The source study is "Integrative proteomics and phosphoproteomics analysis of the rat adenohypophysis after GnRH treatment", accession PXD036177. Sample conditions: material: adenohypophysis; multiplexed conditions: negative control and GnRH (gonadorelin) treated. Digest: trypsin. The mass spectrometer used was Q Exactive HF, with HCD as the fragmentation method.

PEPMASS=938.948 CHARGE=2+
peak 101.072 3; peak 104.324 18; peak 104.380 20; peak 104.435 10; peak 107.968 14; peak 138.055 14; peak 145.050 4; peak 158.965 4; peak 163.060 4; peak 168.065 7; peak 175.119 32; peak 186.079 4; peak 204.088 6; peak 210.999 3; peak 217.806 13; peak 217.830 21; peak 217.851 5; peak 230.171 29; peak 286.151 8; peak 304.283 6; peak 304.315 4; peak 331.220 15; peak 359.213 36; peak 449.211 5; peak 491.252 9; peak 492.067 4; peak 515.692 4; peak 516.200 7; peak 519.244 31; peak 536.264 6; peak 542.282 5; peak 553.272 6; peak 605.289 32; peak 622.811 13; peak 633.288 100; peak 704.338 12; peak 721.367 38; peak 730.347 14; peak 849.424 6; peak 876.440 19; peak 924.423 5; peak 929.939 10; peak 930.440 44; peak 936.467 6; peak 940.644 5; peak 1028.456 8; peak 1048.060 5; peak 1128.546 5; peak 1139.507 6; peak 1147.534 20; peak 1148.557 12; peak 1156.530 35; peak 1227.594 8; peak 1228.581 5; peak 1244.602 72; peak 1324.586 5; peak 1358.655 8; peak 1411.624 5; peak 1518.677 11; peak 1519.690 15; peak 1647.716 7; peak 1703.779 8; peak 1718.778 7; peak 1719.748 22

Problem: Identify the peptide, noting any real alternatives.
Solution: [TMT6plex]-EC[Carbamidomethyl]NPPNSQPASYQR, probability 99%

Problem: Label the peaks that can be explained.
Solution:
- imm. Q, 101.072
- y1, 175.119
- tag ion, 230.171
- y2-NH3, 286.151
- a1, 331.220
- b1, 359.213
- y3-NH3, 449.211
- a2, 491.252
- b2, 519.244
- y4, 553.272
- a3, 605.289
- y11(2+), 622.811
- b3, 633.288
- y6-NH3, 704.338
- y6, 721.367
- b4, 730.347
- y7, 849.424
- b6-NH3, 924.423
- precursor-H2O(2+), 929.939
- precursor-NH3(2+), 930.440
- y8, 936.467
- b7, 1028.456
- b8-NH3, 1139.507
- y10, 1147.534
- b8, 1156.530
- y11-NH3, 1227.594
- y11, 1244.602
- y12, 1358.655
- b11, 1411.624
- y13, 1518.677
- y13+i, 1519.690

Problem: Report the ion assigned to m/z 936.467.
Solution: m/z: 936.467 | Ion: y8 | Description: the last 8 residues (SQPASYQR), charge 1+

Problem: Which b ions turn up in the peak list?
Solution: b1, b2, b3, b4, b7, b8 and b11.

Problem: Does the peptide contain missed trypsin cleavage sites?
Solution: Missed sites: 0.

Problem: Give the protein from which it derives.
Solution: Peptidyl-prolyl cis-trans isomerase G (Ppig, O55035), residues 307 to 320.